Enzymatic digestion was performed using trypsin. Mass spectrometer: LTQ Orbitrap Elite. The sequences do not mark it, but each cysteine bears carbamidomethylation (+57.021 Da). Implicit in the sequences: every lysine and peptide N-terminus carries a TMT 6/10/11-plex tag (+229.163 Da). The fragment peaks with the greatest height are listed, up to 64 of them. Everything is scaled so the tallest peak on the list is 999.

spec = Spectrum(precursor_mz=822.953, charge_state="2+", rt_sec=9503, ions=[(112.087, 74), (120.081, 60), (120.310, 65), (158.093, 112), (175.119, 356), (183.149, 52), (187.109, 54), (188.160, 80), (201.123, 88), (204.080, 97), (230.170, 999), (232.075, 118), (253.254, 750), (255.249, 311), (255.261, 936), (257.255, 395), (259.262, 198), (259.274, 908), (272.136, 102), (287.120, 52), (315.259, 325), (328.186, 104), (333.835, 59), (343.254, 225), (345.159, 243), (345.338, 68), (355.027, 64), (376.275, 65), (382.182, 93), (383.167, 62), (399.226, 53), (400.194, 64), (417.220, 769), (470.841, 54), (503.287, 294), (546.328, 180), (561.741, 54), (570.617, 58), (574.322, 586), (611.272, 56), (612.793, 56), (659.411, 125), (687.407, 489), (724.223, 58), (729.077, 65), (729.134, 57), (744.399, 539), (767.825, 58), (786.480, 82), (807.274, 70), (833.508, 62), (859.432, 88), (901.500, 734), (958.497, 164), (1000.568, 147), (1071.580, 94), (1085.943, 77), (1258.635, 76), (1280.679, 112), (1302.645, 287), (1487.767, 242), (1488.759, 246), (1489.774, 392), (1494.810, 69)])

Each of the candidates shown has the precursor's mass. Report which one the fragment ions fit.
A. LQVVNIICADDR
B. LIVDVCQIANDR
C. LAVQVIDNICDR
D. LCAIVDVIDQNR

D, i.e. LCAIVDVIDQNR.

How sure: confident, 99%
Matched peaks:
112.087  imm. R-17
158.093  y1-17
175.119  y1
204.080  int(CA-28)
230.170  tag ion
232.075  int(CA)
272.136  y2-17
315.259  a1
328.186  int(IVD)
343.254  b1
345.159  int(CAI)
399.226  int(AIVD)
400.194  y3-17
417.220  y3
503.287  b2
546.328  a3
574.322  b3
659.411  a4
687.407  b4
744.399  y6
786.480  b5
859.432  y7
901.500  b6
958.497  y8
1000.568  b7
1071.580  y9
1302.645  y11